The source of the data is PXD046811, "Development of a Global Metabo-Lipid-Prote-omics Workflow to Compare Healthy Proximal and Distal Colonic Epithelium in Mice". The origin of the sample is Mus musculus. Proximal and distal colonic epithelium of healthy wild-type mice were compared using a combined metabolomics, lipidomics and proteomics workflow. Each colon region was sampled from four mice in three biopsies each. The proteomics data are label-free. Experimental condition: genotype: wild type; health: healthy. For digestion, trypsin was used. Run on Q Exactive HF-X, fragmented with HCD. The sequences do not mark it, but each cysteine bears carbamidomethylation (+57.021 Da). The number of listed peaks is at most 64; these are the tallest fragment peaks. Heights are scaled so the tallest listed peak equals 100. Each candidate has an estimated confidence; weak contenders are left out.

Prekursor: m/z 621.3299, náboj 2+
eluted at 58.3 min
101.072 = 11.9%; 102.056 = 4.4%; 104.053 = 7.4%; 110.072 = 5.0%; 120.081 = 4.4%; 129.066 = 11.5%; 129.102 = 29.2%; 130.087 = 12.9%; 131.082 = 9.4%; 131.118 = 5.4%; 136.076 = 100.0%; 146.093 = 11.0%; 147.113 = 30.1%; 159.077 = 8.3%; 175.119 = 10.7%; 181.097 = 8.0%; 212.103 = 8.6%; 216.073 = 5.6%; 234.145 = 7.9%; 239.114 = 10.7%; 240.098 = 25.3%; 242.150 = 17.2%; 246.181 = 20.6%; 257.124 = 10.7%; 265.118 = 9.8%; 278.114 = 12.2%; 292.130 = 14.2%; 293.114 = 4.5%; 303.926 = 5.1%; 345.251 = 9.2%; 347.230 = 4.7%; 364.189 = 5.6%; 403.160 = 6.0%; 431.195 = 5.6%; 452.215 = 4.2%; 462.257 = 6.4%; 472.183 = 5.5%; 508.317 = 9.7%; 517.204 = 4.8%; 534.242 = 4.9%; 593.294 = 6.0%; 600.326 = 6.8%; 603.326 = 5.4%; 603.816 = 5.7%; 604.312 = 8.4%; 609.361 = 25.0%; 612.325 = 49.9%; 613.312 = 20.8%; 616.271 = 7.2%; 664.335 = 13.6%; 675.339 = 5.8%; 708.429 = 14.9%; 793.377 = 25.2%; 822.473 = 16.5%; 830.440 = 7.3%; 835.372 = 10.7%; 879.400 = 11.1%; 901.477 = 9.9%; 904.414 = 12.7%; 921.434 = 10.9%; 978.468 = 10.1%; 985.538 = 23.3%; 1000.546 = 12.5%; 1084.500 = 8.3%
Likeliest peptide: QQYNVTYVVK 99%
Mods: none
Chemical formula: C57H88N14O17
Calculated monoisotopic mass: 1240.6452 Da
Error: +0.0 ppm
Intensity explained: 59%
Bond coverage: 8 of 9
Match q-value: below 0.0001
Organism: Mus musculus
Residues the ladder does not order: none
Peak assignments: 136.076 [immonium Y] | 612.325 [prec-H2O^2+] | 147.113 [y1] | 129.102 [y1-H2O] | 240.098 [b2-NH3] | 609.361 [y5] | 985.538 [y8] | 246.181 [y2] | 822.473 [y7] | 708.429 [y6] | 292.130 [int QY] | 130.087 [y1-NH3] | 278.114 [int YN] | 101.072 [a1] | 879.400 [b7-H2O] | 257.124 [b2] | 239.114 [b2-H2O] | 978.468 [b8-H2O] | 265.118 [int TY] | 508.317 [y4] | 345.251 [y3] | 616.271 [b5-NH3] | 403.160 [b3-NH3] | 364.189 [int VTY] | 517.204 [b4-NH3]
Likely interfering peptide: SAYQEAMDISK (2+, m/z 621.79): 159.077 [b2] | 234.145 [y2] | 347.230 [y3] | 462.257 [y4] | 593.294 [y5] | 664.335 [y6] | 793.377 [y7] | 921.434 [y8] | 1084.500 [y9]